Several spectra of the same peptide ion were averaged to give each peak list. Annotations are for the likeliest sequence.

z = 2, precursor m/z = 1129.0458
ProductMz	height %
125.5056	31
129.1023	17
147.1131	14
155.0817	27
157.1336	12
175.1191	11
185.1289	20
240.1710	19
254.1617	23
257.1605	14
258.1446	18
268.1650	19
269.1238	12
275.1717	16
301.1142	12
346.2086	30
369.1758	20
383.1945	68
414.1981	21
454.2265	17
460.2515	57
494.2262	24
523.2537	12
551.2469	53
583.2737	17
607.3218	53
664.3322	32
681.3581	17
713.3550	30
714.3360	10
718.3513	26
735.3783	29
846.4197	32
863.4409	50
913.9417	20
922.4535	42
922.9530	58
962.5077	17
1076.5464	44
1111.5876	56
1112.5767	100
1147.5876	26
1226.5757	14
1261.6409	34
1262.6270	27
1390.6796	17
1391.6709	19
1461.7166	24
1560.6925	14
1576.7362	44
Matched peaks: 147.1131: y1, 275.1717: y2, 346.2086: y3, 460.2515: y4, 607.3218: y5, 735.3783: y6, 863.4409: y7, 962.5077: y8, 1076.5464: y9, 1147.5876: y10, 1261.6409: y11, 1390.6796: y12, 1461.7166: y13, 1576.7362: y14, 922.4535: y17²⁺, 185.1289: b2, 414.1981: b4, 681.3581: b7, 129.1023: y1-H2O, 257.1605: y2-H2O, 258.1446: y2-NH3, 718.3513: y6-NH3, 846.4197: y7-NH3, 913.9417: y17-NH3²⁺, 494.2262: b5-NH3, 551.2469: b6-NH3, 664.3322: b7-NH3, 157.1336: a2, 155.0817: int(PG), 268.1650: int(PGI), 269.1238: int(NPG), 301.1142: int(ADN), 383.1945: int(PGID), 454.2265: int(PGIDA), 583.2737: int(PGIDAE), 922.9530: y17²⁺ M+1, 1262.6270: y11 M+1, 1391.6709: y12 M+1
Proposed peptides:
- LADNPGIDAENANVQQFNAQK: 0.99
Mods: none; Formula: C95H149N29O35; Calculated monoisotopic mass: 2256.0771 Da; Intensity explained: 76%; Order not fixed by the main ion series: L1-A2, D3-N4, P5-I7

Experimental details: The sample analysed here came from Escherichia coli. Precursors were fragmented using HCD.